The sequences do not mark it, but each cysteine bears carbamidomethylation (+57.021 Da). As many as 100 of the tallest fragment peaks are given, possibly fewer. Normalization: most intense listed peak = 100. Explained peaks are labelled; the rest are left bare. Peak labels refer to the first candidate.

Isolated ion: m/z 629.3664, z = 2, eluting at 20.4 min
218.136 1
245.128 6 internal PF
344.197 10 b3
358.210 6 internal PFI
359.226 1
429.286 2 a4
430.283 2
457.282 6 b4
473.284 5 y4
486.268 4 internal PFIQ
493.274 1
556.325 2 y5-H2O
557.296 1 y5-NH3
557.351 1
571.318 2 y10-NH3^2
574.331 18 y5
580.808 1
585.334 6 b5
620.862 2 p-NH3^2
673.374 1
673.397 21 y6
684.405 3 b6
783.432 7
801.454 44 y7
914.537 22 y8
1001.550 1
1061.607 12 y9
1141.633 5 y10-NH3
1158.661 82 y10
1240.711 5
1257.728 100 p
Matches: {"VPFIQVTNLAR": "99%"}
Calculated monoisotopic mass: 1256.7241 Da; Mass error: -4.7 ppm; Explained intensity: 94%; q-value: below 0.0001; Taxon: Akkermansia muciniphila; Neutral mass: 1256.718 Da

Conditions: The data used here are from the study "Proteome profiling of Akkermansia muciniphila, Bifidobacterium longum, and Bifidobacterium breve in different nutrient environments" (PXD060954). Sampled organism(s): Akkermansia muciniphila ATCC BAA-835. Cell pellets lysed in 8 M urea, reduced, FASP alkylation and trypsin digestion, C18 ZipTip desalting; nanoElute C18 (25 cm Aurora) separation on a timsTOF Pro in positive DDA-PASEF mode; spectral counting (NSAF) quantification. Experimental condition: strain: ATCC BAA-835; treatment: monoculture; medium: BHI base medium; material: cell pellet; time: 24 h. The peptides come from proteins digested with trypsin. Which instrument? timsTOF Pro.